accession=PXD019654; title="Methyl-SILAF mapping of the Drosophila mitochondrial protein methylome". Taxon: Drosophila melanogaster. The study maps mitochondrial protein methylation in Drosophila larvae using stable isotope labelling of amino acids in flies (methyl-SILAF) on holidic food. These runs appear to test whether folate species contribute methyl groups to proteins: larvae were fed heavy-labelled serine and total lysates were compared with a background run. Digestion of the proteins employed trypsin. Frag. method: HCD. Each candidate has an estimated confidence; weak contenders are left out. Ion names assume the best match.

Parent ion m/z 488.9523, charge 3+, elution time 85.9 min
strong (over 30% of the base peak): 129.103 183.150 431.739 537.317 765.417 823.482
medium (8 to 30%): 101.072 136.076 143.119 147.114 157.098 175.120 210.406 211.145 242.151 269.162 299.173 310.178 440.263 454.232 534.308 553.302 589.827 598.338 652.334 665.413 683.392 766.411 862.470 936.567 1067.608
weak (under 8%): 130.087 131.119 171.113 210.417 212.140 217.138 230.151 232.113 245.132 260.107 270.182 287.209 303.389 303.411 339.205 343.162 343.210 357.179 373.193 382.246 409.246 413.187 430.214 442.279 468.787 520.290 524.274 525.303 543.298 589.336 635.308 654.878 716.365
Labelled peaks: 175.12 is y1+ +R | 343.21 is y3+ +PA | 440.26 is y4+ +P | 537.32 is y5+ +P | 269.16 is y5++ | 665.41 is y6+ +K | 823.48 is y8+ +GT | 936.57 is y9+ +L | 468.79 is y9++ | 1067.61 is y10+ +M | 534.31 is y10++ | 598.34 is y11++ +Q | 654.88 is y12++ +L | 683.39 is y13++ +G | 157.10 is b2+ +VG | 270.18 is b3+ +L | 520.29 is y5-NH3+ | 525.30 is y10-H2O++ | 589.34 is y11-H2O++ | 589.83 is y11-NH3++ | 129.10 is a2+ | 143.12 is int GL-CO | 171.11 is int GL | 212.14 is int TK-H2O | 217.14 is int ML-CO | 230.15 is int TK | 232.11 is int QM-CO | 242.15 is int LQ | 245.13 is int ML | 260.11 is int QM | 299.17 is int GLQ | 373.19 is int LQM | 430.21 is int GLQM | 101.07 is immonium Q
Peptide candidates:
- VGLQMLGTKPPPAR [very high, 99%]
Molecular formula: C65H113N19O17S | Calculated monoisotopic mass: 1463.8283 Da | Precursor error: +4.6 ppm | Bonds covered: 11 of 13 | Species: Drosophila melanogaster | Neutral mass: 1463.835 Da | Residues whose order the peaks leave open: G7-T8, P12-A13